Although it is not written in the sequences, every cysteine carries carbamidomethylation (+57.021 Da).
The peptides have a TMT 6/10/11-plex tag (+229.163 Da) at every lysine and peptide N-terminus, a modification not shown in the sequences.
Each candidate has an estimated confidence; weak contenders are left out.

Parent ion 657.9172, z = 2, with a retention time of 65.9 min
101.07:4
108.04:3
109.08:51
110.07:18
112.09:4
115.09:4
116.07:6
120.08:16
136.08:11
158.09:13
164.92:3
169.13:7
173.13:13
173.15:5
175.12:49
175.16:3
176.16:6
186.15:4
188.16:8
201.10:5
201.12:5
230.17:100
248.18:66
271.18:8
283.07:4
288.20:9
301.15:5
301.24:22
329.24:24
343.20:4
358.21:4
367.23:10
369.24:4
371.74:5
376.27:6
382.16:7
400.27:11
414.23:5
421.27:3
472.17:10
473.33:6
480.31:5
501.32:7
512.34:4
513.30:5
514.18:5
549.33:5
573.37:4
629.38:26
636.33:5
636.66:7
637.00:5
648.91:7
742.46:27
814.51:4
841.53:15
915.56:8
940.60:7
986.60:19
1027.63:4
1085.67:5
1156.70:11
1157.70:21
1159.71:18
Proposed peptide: VATQLVVSIR
ID confidence: 99%
Molecular formula: C56[13C]4H108N15[15N]O16 | Cleavages seen: 9 of 9 | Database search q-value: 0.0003 | Organism: Mus musculus | Neutral mass: 1313.820 Da
Ion assignments: whole tag (230.17), y1 (175.12), b5 (742.46), b4 (629.38), b1 (329.24), a1 (301.24), y9 (986.60), b6 (841.53), y1-NH3 (158.09), b2 (400.27), y2 (288.20), y2-NH3 (271.18), y8 (915.56), b7 (940.60), parent-H2O^2 (648.91), b3 (501.32), a3 (473.33), ATQL internal (414.23), ATQ internal (301.15), TQL internal (343.20), y5 (573.37), imm. Q (101.07), y3-NH3 (358.21), b8 (1027.63), y7 (814.51), imm. R-NH3 (112.09)

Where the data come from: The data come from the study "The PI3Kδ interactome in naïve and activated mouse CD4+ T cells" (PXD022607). This sample is of Mus musculus origin. Recorded for this sample: material: CD4+ T cell blasts; extract: streptavidin affinity purification; mixed: p110δ-AviTag vs control pull-down, unstimulated vs TCR-stimulated. Digestion enzyme: trypsin. Fragment spectra were generated by HCD and measured on Q Exactive Plus.